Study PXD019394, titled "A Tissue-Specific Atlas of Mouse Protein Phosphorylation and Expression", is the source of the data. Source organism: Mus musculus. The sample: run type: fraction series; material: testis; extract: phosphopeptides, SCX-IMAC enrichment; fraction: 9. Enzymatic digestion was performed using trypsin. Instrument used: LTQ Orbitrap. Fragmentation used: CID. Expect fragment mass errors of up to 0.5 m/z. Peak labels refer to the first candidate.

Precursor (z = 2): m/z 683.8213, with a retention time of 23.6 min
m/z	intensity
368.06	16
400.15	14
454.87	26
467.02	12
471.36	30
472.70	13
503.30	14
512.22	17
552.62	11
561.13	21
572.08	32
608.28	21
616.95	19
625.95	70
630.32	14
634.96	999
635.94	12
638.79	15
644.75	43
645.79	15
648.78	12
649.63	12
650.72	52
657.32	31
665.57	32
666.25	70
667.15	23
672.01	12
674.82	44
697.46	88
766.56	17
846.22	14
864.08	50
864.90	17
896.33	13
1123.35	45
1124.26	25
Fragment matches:
m/z 471.36: y4
m/z 697.46: y6
m/z 1123.35: b11
m/z 766.56: y7-H3PO4
m/z 572.08: b7-H3PO4
m/z 634.96: prec-H3PO4++
m/z 674.82: prec-H2O++
m/z 1124.26: b11 iso1
Candidate peptides:
1. SSASAVS(ph)PEARPK, secure, 99%
Mods: phosphorylation on S7
Calculated monoisotopic mass: 1365.6290 Da
Mass error: -0.7 ppm
Share of listed intensity explained: 65%
Bond coverage: 3 of 12
Precursor neutral mass: 1365.628 Da